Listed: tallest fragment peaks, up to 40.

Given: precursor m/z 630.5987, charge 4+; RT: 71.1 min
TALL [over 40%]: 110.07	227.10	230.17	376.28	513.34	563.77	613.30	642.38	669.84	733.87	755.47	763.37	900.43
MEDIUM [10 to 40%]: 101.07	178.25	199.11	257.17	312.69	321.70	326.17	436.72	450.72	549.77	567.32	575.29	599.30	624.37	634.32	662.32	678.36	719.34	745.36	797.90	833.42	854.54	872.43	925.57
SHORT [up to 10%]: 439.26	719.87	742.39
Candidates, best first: {"(tmt)-AGC(cam)GSTHPEVLQQAVIEHK(tmt)": "99%"}
Bonds covered: 14 of 18; Organism: Desulfitobacterium hafniense; Neutral mass: 2518.366 Da; Peptide ends: one end was not made by the enzyme
Fragment matches: 376.28: y1; 513.34: y2; 257.17: y2++; 642.38: y3; 321.70: y3++; 755.47: y4; 854.54: y5; 925.57: y6; 575.29: b4; 662.32: b5; 763.37: b6; 900.43: b7; 450.72: b7++; 563.77: b9++; 613.30: b10++; 669.84: b11++; 733.87: b12++; 797.90: b13++; 833.42: b14++; 624.37: y3-H2O; 312.69: y3-H2O++; 745.36: b6-H2O; 634.32: a5; 872.43: a7; 199.11: int PE-CO; 227.10: int PE; 326.17: int PEV; 439.26: int PEVL; 567.32: int PEVLQ; 101.07: Q immonium; 110.07: H immonium; 230.17: intact tag

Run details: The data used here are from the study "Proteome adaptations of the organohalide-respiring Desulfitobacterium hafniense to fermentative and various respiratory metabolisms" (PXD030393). Organism(s): Desulfitobacterium hafniense DCB-2. The sample: strain: DCB-2; material: cells; extract: OFF-Gel peptide fraction; fraction: 08. Digestion: trypsin. Acquisition: HCD on Orbitrap Fusion Lumos.